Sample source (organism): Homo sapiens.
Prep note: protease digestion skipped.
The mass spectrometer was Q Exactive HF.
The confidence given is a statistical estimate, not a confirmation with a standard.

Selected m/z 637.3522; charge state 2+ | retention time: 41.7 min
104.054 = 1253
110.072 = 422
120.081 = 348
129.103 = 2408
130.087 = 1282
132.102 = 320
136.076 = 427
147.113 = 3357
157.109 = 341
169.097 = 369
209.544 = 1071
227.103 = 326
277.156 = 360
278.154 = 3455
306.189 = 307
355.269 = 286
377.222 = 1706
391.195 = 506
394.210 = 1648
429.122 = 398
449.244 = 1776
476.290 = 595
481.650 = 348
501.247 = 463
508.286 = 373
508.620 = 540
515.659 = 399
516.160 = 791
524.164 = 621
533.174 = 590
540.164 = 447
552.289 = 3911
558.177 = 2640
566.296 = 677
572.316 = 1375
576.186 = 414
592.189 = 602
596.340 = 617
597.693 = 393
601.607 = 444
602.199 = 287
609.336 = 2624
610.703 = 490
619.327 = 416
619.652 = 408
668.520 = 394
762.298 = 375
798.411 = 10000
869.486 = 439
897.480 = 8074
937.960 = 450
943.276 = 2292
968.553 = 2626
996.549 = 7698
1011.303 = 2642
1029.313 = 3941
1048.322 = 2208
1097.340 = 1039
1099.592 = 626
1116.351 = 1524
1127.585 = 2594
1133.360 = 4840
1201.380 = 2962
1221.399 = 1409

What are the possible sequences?
RTISNPEVVMK (prob. 99%)

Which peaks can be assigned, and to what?
798.411 is b7, 897.480 is b8, 996.549 is b9, 278.154 is y2, 147.113 is y1, 968.553 is a9, 1127.585 is b10, 129.103 is y1-H2O, 449.244 is b8²⁺, 377.222 is y3, 572.316 is b5, 130.087 is y1-NH3, 104.054 is imm M, 1099.592 is y10-H2O, 476.290 is y4, 391.195 is b7-NH3²⁺, 869.486 is a8, 227.103 is internal PE

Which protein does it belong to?
Afadin (AFDN, P55196), residues 213 to 223.